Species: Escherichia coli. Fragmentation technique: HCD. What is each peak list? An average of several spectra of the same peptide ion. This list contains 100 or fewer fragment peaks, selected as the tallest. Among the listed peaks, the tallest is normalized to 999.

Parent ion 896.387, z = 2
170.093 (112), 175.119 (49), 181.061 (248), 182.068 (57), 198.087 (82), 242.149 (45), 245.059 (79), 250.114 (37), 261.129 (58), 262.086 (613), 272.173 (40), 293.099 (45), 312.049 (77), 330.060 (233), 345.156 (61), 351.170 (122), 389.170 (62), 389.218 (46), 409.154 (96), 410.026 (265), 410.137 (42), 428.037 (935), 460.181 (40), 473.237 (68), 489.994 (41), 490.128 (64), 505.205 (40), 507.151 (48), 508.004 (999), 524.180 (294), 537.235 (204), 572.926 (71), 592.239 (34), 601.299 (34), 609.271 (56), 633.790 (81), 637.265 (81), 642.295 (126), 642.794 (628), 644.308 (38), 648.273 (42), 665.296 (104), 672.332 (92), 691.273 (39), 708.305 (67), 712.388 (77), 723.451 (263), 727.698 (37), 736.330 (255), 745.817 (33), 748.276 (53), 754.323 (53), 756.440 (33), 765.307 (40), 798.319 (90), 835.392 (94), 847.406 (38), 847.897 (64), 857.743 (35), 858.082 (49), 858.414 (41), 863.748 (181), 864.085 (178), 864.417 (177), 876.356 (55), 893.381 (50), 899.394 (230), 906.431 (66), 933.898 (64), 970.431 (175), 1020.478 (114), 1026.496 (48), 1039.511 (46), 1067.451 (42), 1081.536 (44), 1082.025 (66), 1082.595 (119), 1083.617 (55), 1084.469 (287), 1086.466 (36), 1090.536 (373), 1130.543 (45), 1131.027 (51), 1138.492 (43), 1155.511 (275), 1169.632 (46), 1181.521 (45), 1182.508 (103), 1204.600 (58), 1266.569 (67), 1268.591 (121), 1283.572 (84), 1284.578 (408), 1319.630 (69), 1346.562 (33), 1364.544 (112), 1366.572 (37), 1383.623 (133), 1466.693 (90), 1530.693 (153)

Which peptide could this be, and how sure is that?
NM(ox)FDLANAYAQGEGM(ox)K (0.99)

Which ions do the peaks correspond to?
- b(2), 262.086
- b(4), 524.180
- y(10), 1084.469
- y(11), 1155.511
- y(7), 736.330
- y(8), 899.394
- y(5), 537.235
- y(9), 970.431
- y(14), 1530.693
- y(13), 1383.623
- y(3), 351.170
- y(12), 1268.591
- y(10)-CH4SO, 1020.478
- y(6), 665.296
- b(3), 409.154
- y(8)-CH4SO, 835.392
- y(7)-CH4SO, 672.332
- y(14)-CH4SO, 1466.693
- b(2)-CH4SO, 198.087
- b(5), 637.265
- b(2)-NH3, 245.059
- y(13)-CH4SO, 1319.630
- y(5)-CH4SO, 473.237
- b(6), 708.305
- y(9)-CH4SO, 906.431
- b(3)-CH4SO, 345.156
- y(12)-CH4SO, 1204.600
- a(5), 609.271
- b(8)-NH3, 876.356
- b(8), 893.381
- b(4)-NH3, 507.151
- y(11)-NH3, 1138.492
- int M(ox)FD, 410.137
- y(10)-NH3, 1067.451
- b(4)-CH4SO, 460.181
- b(6)-NH3, 691.273
- b(6)-CH4SO, 644.308
- y(6)-CH4SO, 601.299

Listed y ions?
y3, y5, y6, y7, y8, y9, y10, y11, y12, y13 and y14.

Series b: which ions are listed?
b2, b3, b4, b5, b6 and b8.